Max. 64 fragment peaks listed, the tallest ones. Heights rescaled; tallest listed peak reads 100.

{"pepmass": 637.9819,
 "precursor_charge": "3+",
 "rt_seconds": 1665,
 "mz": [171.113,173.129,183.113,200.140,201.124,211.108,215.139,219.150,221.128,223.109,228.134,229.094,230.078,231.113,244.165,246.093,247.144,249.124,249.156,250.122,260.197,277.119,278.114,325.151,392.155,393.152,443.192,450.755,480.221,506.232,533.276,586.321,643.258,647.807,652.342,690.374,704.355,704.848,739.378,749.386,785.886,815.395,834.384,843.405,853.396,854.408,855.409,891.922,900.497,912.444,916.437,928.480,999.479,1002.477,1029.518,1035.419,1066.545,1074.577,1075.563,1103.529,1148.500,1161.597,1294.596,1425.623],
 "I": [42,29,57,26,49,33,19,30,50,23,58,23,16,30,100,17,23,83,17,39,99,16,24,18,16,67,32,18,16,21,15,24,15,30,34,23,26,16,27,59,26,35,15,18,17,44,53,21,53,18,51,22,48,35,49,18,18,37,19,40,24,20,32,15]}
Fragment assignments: y2 = 260.197 | y5 = 652.342 | y6 = 815.395 | y7 = 928.480 | y8++ = 533.276 | y10 = 1294.596 | y10++ = 647.807 | y11++ = 704.355 | y12++ = 785.886 | b2 = 228.134 | y13-NH3++ = 834.384 | b2-NH3 = 211.108 | b3-NH3 = 325.151 | a2 = 200.140 | int NNY = 392.155 | int INDH = 480.221
Rank 1: LNNYINDHLYYNDIK
How sure: 99%
Error: +4.0 ppm | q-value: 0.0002 | Measured neutral mass: 1910.924 Da | Stretches of unproven order: L1-N2, N6-D7, Y11-D13, I14-K15

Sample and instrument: Sample conditions: organism: Plasmodium falciparum; strain: NF54; extract: streptavidin pull-down of biotinylated proteins; method: nanoLC-MS/MS Orbitrap Exploris 480 DDA positive mode. The digesting enzyme was trypsin. Peptides were fragmented with HCD.